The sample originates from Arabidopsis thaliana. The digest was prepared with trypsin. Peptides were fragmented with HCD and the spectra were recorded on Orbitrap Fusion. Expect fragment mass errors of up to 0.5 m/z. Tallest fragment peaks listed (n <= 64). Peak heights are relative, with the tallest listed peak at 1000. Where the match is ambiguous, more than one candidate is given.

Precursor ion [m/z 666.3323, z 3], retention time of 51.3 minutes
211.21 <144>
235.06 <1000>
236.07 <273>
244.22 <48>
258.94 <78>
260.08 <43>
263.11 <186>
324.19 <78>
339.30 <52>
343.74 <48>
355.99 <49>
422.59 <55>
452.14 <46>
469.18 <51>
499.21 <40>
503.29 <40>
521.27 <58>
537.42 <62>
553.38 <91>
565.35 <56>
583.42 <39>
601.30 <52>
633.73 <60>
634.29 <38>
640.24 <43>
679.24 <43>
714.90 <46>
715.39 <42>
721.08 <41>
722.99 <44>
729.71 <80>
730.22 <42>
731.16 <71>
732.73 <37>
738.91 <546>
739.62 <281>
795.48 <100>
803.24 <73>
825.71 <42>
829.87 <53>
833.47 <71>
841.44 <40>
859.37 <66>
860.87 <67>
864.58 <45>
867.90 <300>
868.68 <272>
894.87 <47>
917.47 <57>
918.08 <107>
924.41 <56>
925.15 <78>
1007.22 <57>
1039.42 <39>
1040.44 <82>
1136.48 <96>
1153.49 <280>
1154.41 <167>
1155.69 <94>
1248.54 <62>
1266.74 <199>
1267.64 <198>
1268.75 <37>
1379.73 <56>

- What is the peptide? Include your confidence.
  YVSGNPILNDEEYDKLK (high)

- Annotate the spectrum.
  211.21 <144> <unassigned>
235.06 <1000> <a2>
236.07 <273> <unassigned>
244.22 <48> <unassigned>
258.94 <78> <unassigned>
260.08 <43> <unassigned>
263.11 <186> <b2>
324.19 <78> <unassigned>
339.30 <52> <unassigned>
343.74 <48> <unassigned>
355.99 <49> <unassigned>
422.59 <55> <unassigned>
452.14 <46> <unassigned>
469.18 <51> <unassigned>
499.21 <40> <unassigned>
503.29 <40> <unassigned>
521.27 <58> <b5>
537.42 <62> <b10++>
553.38 <91> <unassigned>
565.35 <56> <unassigned>
583.42 <39> <unassigned>
601.30 <52> <b6-NH3>
633.73 <60> <y10++>
634.29 <38> <unassigned>
640.24 <43> <unassigned>
679.24 <43> <unassigned>
714.90 <46> <unassigned>
715.39 <42> <unassigned>
721.08 <41> <unassigned>
722.99 <44> <unassigned>
729.71 <80> <unassigned>
730.22 <42> <unassigned>
731.16 <71> <unassigned>
732.73 <37> <unassigned>
738.91 <546> <y12++>
739.62 <281> <unassigned>
795.48 <100> <y6>
803.24 <73> <unassigned>
825.71 <42> <unassigned>
829.87 <53> <unassigned>
833.47 <71> <unassigned>
841.44 <40> <unassigned>
859.37 <66> <unassigned>
860.87 <67> <unassigned>
864.58 <45> <unassigned>
867.90 <300> <y15++>
868.68 <272> <unassigned>
894.87 <47> <unassigned>
917.47 <57> <unassigned>
918.08 <107> <unassigned>
924.41 <56> <y7>
925.15 <78> <unassigned>
1007.22 <57> <unassigned>
1039.42 <39> <y8>
1040.44 <82> <unassigned>
1136.48 <96> <y9-NH3>
1153.49 <280> <y9>
1154.41 <167> <y9 isotope>
1155.69 <94> <unassigned>
1248.54 <62> <unassigned>
1266.74 <199> <y10>
1267.64 <198> <y10 isotope>
1268.75 <37> <unassigned>
1379.73 <56> <y11>

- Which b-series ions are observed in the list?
  b2, b5 and b10.